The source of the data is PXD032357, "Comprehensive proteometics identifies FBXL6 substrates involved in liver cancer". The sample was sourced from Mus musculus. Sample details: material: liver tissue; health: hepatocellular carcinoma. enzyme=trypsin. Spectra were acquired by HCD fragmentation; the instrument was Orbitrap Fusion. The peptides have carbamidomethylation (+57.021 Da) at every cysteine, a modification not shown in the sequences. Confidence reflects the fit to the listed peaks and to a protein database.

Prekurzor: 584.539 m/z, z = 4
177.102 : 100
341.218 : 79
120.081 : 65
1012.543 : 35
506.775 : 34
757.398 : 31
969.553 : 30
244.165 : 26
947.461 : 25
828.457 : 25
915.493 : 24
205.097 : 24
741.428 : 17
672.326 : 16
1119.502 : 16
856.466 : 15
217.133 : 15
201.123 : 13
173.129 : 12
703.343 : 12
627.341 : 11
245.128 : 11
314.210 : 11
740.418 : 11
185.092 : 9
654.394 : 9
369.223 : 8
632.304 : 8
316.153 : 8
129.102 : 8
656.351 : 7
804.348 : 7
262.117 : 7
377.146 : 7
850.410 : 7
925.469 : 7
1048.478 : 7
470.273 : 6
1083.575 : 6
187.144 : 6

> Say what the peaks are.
{"244.165": "y2", "341.218": "y3", "654.394": "y5", "741.428": "y6", "828.457": "y7", "915.493": "y8", "1012.543": "y9", "506.775": "y9^2", "1083.575": "y10", "205.097": "b2", "262.117": "b3", "377.146": "b4", "129.102": "y1-18", "177.102": "a2", "185.092": "int PS", "217.133": "int PF-28", "245.128": "int PF", "632.304": "int PFSGKD", "120.081": "immonium F"}

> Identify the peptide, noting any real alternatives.
GFGDPFSGKDPFAPSSSAK(gg)PPK, probability 0.99

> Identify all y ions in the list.
y2, y3, y5, y6, y7, y8, y9 and y10.

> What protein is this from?
Epidermal growth factor receptor substrate 15-like 1 (Eps15l1, Q60902), residues 828 to 849.

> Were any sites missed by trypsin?
1 found, after K9.

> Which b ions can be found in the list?
b2, b3 and b4.